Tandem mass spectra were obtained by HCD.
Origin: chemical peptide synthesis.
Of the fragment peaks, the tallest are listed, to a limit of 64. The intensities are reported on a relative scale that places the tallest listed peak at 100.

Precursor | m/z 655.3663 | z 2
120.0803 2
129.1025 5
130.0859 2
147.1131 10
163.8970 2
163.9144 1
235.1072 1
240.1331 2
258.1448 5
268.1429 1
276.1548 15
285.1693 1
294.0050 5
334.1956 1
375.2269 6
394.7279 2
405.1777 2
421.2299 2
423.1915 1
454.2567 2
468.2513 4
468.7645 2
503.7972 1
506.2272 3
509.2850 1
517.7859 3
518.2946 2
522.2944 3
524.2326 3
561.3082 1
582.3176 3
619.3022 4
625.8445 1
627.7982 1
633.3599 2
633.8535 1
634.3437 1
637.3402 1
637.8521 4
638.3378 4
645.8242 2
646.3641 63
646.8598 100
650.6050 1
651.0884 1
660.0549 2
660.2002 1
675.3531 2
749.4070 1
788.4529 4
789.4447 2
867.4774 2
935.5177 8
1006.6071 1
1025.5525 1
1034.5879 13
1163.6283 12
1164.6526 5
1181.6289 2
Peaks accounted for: 147.1131 (y1 +K) | 276.1548 (y2 +E) | 375.2269 (y3 +V) | 522.2944 (y4 +F) | 749.4070 (y6 +NL) | 1025.5525 (y8 +YI) | 285.1693 (b2 +QR) | 561.3082 (b4 +YI) | 675.3531 (b5 +N) | 788.4529 (b6 +L) | 394.7279 (b6^2+) | 935.5177 (b7 +F) | 468.2513 (b7^2+) | 1034.5879 (b8 +V) | 517.7859 (b8^2+) | 1163.6283 (b9 +E) | 582.3176 (b9^2+) | 129.1025 (y1-H2O) | 130.0859 (y1-NH3) | 258.1448 (y2-H2O) | 1164.6526 (y9-NH3) | 268.1429 (b2-NH3) | 509.2850 (b8-NH3^2+) | 646.3641 (precursor-H2O^2+) | 646.8598 (precursor-NH3^2+) | 120.0803 (Imm-F)
ID: QRYINLFVEK
Confidence in the match: 99%
Mods: none; Molecular formula: C61H96N16O16; Precursor error: -0.7 ppm; Explained intensity: 81%; Neutral mass: 1308.718 Da; Residues whose order the peaks leave open: Q1-R2, Y3-I4